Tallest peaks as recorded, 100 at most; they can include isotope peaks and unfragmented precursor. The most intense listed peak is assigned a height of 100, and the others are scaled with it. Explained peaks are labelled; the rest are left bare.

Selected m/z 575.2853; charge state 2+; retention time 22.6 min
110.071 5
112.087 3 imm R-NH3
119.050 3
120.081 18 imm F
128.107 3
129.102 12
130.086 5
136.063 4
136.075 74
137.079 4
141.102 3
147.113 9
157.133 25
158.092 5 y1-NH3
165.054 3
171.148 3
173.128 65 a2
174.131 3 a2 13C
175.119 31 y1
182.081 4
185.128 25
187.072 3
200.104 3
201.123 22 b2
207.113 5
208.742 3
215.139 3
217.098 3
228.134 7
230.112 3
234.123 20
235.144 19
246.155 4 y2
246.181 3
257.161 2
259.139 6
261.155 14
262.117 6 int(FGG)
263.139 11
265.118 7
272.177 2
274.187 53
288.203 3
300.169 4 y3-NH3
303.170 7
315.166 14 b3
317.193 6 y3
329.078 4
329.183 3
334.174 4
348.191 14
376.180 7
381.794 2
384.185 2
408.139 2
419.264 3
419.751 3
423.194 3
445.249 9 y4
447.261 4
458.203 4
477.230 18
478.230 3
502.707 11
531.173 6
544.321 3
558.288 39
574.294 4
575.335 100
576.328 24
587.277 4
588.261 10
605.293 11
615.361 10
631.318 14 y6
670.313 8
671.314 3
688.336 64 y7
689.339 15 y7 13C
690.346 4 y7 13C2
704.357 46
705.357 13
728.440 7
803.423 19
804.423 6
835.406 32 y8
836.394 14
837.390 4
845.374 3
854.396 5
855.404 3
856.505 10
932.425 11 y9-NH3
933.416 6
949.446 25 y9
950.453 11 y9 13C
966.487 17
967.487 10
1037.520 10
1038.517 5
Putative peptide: SLNFGGEQAAR
How sure: 99%
Calculated mass: 1148.5574 Da | Mass error: -1.2 ppm | Intensity explained: 30% | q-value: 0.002 | Precursor neutral mass: 1148.556 Da | Cleavage: one end was not made by the enzyme | Stretches of unproven order: S1-L2, G6-E7

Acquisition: The digestion used trypsin. The instrument was Q Exactive, and the fragmentation method was HCD.